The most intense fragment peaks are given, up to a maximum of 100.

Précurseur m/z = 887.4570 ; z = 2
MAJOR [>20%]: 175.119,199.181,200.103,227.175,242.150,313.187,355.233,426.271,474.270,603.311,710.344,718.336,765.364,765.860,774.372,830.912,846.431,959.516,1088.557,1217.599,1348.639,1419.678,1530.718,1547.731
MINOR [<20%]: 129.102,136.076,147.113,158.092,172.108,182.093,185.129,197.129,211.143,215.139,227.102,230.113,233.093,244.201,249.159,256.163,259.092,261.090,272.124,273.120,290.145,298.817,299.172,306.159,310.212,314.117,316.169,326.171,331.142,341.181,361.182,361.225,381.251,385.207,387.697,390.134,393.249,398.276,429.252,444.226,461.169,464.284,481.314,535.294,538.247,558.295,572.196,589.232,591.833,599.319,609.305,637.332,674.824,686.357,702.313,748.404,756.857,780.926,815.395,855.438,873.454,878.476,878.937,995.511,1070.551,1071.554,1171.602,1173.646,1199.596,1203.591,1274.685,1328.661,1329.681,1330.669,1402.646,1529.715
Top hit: ILQAMEEIKDELADR (secure, 99%)
Modifications: none; Formula: C75H128N20O27S; Calculated mass: 1772.8978 Da; Precursor neutral mass: 1772.899 Da
Peak assignments: y1 = 175.119, y2 = 290.145, y3 = 361.182, y4 = 474.270, y5 = 603.311, y6 = 718.336, y7 = 846.431, y8 = 959.516, y9 = 1088.557, y10 = 1217.599, y10++ = 609.305, y11 = 1348.639, y11++ = 674.824, y12 = 1419.678, y12++ = 710.344, y13 = 1547.731, y13++ = 774.372, y14++ = 830.912, b2 = 227.175, b3 = 355.233, b4 = 426.271, b6 = 686.357, b7 = 815.395, b10 = 1171.602, y1-NH3 = 158.092, y2-NH3 = 273.120, y9-H2O = 1070.551, y10-H2O = 1199.596, y12-NH3 = 1402.646, y13-H2O = 1529.715, y13-NH3 = 1530.718, y13-H2O++ = 765.364, y13-NH3++ = 765.860, a2 = 199.181, a4 = 398.276, precursor-NH3++ = 878.937, internal-QA-CO = 172.108, internal-LA = 185.129, internal-QA = 200.103, internal-ME-CO = 233.093, internal-LQ = 242.150, internal-EE = 259.092, internal-ME = 261.090, internal-LQA = 313.187, internal-QAM = 331.142, internal-MEE = 390.134, internal-LQAM = 444.226, internal-AMEE = 461.169

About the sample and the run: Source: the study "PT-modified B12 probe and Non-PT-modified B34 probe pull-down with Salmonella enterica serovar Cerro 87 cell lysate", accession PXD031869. Sample source (organism): Salmonella enterica subsp. enterica serovar Cerro. Pull-down of proteins from Salmonella enterica serovar Cerro 87 lysate using biotinylated DNA probes with or without phosphorothioate (PT) modification. The design compares proteins bound to the PT-modified probe (B12) with those bound to the non-PT probe (B34), which has the same sequence. Experimental condition: strain: Cerro 87; material: cell lysate pull-down; medium: LB; treatment: PT-modified DNA probe B12 pull-down. The digest was prepared with trypsin. Spectra from Q Exactive.